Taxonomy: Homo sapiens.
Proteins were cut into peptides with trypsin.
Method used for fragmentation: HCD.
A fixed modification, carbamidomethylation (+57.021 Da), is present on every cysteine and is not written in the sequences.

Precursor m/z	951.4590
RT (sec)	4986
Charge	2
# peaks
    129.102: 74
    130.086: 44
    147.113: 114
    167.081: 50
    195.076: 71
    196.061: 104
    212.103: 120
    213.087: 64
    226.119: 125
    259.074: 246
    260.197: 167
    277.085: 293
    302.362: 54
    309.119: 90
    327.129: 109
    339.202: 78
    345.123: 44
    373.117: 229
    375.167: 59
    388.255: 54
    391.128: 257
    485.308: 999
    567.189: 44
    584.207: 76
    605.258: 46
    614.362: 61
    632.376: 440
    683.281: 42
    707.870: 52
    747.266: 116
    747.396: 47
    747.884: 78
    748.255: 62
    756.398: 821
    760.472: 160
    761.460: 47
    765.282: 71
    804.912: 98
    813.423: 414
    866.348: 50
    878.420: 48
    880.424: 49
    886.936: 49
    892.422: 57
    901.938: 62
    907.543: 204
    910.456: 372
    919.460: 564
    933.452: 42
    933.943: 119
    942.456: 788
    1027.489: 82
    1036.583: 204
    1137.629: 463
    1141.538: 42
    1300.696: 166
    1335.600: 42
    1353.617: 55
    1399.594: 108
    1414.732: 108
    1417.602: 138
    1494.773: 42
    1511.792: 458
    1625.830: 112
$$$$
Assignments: 147.113 [y1 +K] | 260.197 [y2 +I] | 388.255 [y3 +Q] | 485.308 [y4 +P] | 632.376 [y5 +F] | 760.472 [y6 +K] | 907.543 [y7 +F] | 1036.583 [y8 +E] | 1137.629 [y9 +T] | 1300.696 [y10 +Y] | 1414.732 [y11 +N] | 707.870 [y11 2+] | 1511.792 [y12 +P] | 756.398 [y12 2+] | 1625.830 [y13 +N] | 813.423 [y13 2+] | 886.936 [y14 2+ +M[Oxidation]] | 277.085 [b2 +EM[Oxidation]] | 391.128 [b3 +N] | 765.282 [b6 +PNY] | 1417.602 [b11] | 129.102 [y1-H2O] | 130.086 [y1-NH3] | 1494.773 [y12-NH3] | 747.396 [y12-H2O 2+] | 747.884 [y12-NH3 2+] | 804.912 [y13-NH3 2+] | 213.087 [b2-CH4SO] | 259.074 [b2-H2O] | 327.129 [b3-CH4SO] | 373.117 [b3-H2O] | 584.207 [b5-H2O] | 748.255 [b6-NH3] | 1353.617 [b11-CH4SO] | 1399.594 [b11-H2O] | 919.460 [precursor-CH4SO 2+] | 942.456 [precursor-H2O 2+] | 212.103 [internal NP] | 226.119 [internal PQ] | 339.202 [internal PQI] | 375.167 [internal PNY] | 605.258 [internal PNYTE]
Best match: EM[Oxidation]NPNYTEFKFPQIK [secure, 99%]
Mods: oxidation on M2
Calculated monoisotopic mass: 1900.9029 Da
Precursor mass error: +0.3 ppm
Matched intensity: 84%
Bonds covered: 14 of 14
Neutral mass: 1900.903 Da
Order not shown by the fragments: none